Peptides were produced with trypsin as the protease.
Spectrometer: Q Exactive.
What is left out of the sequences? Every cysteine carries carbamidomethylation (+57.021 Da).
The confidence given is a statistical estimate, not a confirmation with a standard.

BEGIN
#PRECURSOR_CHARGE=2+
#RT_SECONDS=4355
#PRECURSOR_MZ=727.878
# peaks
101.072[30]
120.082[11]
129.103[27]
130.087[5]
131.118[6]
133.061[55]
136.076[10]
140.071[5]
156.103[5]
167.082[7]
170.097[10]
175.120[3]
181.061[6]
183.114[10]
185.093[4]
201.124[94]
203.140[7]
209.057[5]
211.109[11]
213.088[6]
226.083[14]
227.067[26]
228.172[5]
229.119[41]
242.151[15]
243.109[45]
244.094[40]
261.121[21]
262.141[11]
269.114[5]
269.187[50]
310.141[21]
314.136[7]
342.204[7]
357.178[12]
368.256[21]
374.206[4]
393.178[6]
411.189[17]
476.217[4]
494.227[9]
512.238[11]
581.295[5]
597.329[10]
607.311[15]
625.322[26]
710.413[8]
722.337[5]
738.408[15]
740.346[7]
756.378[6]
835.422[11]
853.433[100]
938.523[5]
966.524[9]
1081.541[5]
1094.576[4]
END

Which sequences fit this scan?
DLPPDTTLLDLQN, 99%

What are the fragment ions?
101.072 Q immonium | 133.061 y1 | 185.093 PD-CO internal | 201.124 a2 | 211.109 b2-H2O | 213.088 PD internal | 229.119 b2 | 242.151 LQ internal | 243.109 y2-H2O | 244.094 y2-NH3 | 261.121 y2 | 310.141 PPD internal | 314.136 PDT internal | 342.204 LLD internal | 357.178 y3-NH3 | 374.206 y3 | 411.189 PPDT internal | 512.238 PPDTT internal | 625.322 PPDTTL internal | 722.337 b7-H2O | 740.346 b7 | 835.422 b8-H2O | 853.433 b8 | 938.523 a9 | 966.524 b9 | 1081.541 b10

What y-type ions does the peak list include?
y1, y2 and y3.

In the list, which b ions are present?
b2, b7, b8, b9 and b10.